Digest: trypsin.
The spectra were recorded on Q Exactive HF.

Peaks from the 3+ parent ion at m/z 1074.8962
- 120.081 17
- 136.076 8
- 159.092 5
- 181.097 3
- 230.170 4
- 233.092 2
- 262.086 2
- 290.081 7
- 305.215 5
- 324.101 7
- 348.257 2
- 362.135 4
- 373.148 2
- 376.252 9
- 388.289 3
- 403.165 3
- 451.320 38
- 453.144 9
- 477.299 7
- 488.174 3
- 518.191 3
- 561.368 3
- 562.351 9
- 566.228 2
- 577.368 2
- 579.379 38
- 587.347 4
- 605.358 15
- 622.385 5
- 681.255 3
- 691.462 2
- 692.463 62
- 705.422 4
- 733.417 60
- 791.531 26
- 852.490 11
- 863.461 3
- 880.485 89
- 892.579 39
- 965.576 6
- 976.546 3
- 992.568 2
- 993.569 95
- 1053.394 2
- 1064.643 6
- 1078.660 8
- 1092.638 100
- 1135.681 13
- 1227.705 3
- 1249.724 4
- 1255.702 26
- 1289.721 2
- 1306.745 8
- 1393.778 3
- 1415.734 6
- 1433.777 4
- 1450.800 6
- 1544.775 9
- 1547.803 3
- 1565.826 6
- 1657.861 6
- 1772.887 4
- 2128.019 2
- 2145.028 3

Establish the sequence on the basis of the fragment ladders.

The precursor appears at m/z 1074.8962 with charge 3+; its neutral mass is 3221.667 Da.

y ladder (C-terminus first), start = water + proton (19.018):
y1 451.320: +432.302 = K(+304.21)
y2 579.379: +128.059 = Q
y3 692.463: +113.084 = L/I
y4 791.531: +99.068 = V
y5 892.579: +101.048 = T
y6 1078.660: +186.081 = W
y7 1135.681: +57.021 = G
y8 1249.724: +114.043 = N
y9 1306.745: +57.021 = G
y10 1393.778: +87.033 = S
y11 1450.800: +57.022 = G
y12 1565.826: +115.026 = D
Beyond the last y ion, up to the whole peptide (MH+): 1656.85 = an unresolved gap

b-ion series, N-terminus onward, starting at 1.007 (a proton):
b1 376.252: +375.245 = A with the terminal +304.21
b2 477.299: +101.047 = T
b3 605.358: +128.059 = Q
b4 733.417: +128.059 = Q
b5 880.485: +147.068 = F
b6 993.569: +113.084 = L/I
b7 1092.638: +99.069 = V
b8 1255.702: +163.064 = Y
b9 1415.734: +160.032 = C(+57.02)
b10 1544.775: +129.041 = E
b11 1657.861: +113.086 = L/I
b12 1772.887: +115.026 = D
b? 2145.028: +372.141 = a gap consistent with W + W

Calculated mass 3221.668 Da; matched peptide (+304.21)-ATQQFLVYC(+57.02)EIDGSGNGWTVLQK(+304.21). The masses do not tell L from I, so that choice is not read from the ladders.

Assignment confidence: 99%
Peaks accounted for:
* 451.32 = y1
* 579.38 = y2
* 692.46 = y3
* 791.53 = y4
* 892.58 = y5
* 1078.66 = y6
* 1135.68 = y7
* 1249.72 = y8
* 1306.75 = y9
* 1393.78 = y10
* 1450.80 = y11
* 1565.83 = y12
* 376.25 = b1
* 477.30 = b2
* 605.36 = b3
* 733.42 = b4
* 880.49 = b5
* 993.57 = b6
* 1092.64 = b7
* 1255.70 = b8
* 1415.73 = b9
* 1544.78 = b10
* 1657.86 = b11
* 1772.89 = b12
* 2145.03 = b17
* 561.37 = y2-H2O
* 562.35 = y2-NH3
* 1289.72 = y9-NH3
* 1433.78 = y11-NH3
* 1547.80 = y12-H2O
* 587.35 = b3-H2O
* 863.46 = b5-NH3
* 976.55 = b6-NH3
* 348.26 = a1
* 577.37 = a3
* 705.42 = a4
* 852.49 = a5
* 965.58 = a6
* 1064.64 = a7
* 1227.71 = a8
* 262.09 = int. C(+57.02)E-CO
* 290.08 = int. C(+57.02)E
* 324.10 = int. YC(+57.02)
* 403.17 = int. C(+57.02)EI
* 453.14 = int. YC(+57.02)E
* 518.19 = int. C(+57.02)EID
* 566.23 = int. YC(+57.02)EI
* 120.08 = immonium F
* 136.08 = immonium Y
* 159.09 = immonium W
* 305.22 = tag ion